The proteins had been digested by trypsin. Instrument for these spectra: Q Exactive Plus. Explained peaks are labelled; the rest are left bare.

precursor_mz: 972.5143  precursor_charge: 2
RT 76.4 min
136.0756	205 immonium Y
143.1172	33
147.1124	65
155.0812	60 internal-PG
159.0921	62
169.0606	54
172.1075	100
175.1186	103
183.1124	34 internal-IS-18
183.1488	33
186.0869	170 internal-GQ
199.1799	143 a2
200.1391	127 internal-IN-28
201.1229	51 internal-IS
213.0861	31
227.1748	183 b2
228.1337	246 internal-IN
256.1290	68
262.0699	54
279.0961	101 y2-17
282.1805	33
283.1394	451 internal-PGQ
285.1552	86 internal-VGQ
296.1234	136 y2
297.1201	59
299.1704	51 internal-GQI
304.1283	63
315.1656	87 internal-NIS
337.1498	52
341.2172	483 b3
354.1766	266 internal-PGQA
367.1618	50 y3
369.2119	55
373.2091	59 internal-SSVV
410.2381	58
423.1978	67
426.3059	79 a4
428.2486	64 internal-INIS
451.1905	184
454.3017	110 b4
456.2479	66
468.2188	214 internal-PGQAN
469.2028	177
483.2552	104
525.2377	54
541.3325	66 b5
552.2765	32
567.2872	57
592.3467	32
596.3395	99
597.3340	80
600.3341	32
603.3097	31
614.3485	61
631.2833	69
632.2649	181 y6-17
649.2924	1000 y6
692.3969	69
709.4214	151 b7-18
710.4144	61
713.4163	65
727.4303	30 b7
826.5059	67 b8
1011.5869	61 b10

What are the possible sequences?
IINISSVVGQIGNPGQANY [high]

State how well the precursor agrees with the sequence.
+1.4 ppm, based on a calculated m/z of 972.5129.

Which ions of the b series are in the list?
b2, b3, b4, b5, b7, b8 and b10.

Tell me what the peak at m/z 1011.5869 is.
m/z 1011.5869 is assigned as b10, that is, the first 10 residues (IINISSVVGQ), charge 1+.

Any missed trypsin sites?
No missed cleavages.